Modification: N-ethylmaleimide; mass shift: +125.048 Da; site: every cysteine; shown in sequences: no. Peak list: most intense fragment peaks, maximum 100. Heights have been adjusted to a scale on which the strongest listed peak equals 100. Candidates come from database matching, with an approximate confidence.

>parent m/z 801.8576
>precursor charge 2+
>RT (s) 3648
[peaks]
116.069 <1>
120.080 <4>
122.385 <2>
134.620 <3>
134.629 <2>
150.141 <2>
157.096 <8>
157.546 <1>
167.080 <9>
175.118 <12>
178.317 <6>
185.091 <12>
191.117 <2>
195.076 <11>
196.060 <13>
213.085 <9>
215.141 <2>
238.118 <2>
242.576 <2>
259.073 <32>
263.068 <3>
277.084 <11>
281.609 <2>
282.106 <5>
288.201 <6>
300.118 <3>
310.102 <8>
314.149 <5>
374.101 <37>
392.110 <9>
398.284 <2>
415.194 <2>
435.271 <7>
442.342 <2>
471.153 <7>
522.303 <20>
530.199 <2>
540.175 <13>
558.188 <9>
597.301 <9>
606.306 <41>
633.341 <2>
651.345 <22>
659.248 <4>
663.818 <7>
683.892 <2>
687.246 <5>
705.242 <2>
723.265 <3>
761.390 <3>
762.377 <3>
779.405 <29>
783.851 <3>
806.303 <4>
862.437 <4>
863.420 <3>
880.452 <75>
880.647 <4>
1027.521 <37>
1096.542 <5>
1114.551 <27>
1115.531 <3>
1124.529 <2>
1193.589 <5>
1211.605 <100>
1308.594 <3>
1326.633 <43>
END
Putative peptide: EM[Oxidation]DPSFTQESFLR
Posterior probability: 99%
Mass error: -1.6 ppm
Matched intensity: 85%
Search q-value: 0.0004
What each peak is: 175.118 -> y1 +R | 288.201 -> y2 +L | 435.271 -> y3 +F | 522.303 -> y4 +S | 651.345 -> y5 +E | 779.405 -> y6 +Q | 880.452 -> y7 +T | 1027.521 -> y8 +F | 1114.551 -> y9 +S | 1211.605 -> y10 +P | 606.306 -> y10²⁺ | 1326.633 -> y11 +D | 663.818 -> y11²⁺ | 277.084 -> b2 +EM[Oxidation] | 392.110 -> b3 +D | 723.265 -> b6 +PSF | 633.341 -> y5-H2O | 761.390 -> y6-H2O | 762.377 -> y6-NH3 | 862.437 -> y7-H2O | 863.420 -> y7-NH3 | 1096.542 -> y9-H2O | 1193.589 -> y10-H2O | 597.301 -> y10-H2O²⁺ | 213.085 -> b2-CH4SO | 259.073 -> b2-H2O | 374.101 -> b3-H2O | 471.153 -> b4-H2O | 558.188 -> b5-H2O | 806.303 -> b7-H2O | 157.096 -> int(PS-CO) | 167.080 -> int(PS-H2O) | 185.091 -> int(PS) | 263.068 -> int(M[Oxidation]D) | 282.106 -> int(DPS-H2O) | 300.118 -> int(DPS) | 120.080 -> Imm-F

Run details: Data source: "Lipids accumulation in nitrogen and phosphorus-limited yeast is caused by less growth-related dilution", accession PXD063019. Organisms in this study: Yarrowia lipolytica and Rhodotorula toruloides. Experimental condition: strain: IFO0880; material: cells; method: label-free data-dependent acquisition, Orbitrap Fusion Lumos. Enzymatic digestion was performed using trypsin. Precursor fragmentation: HCD.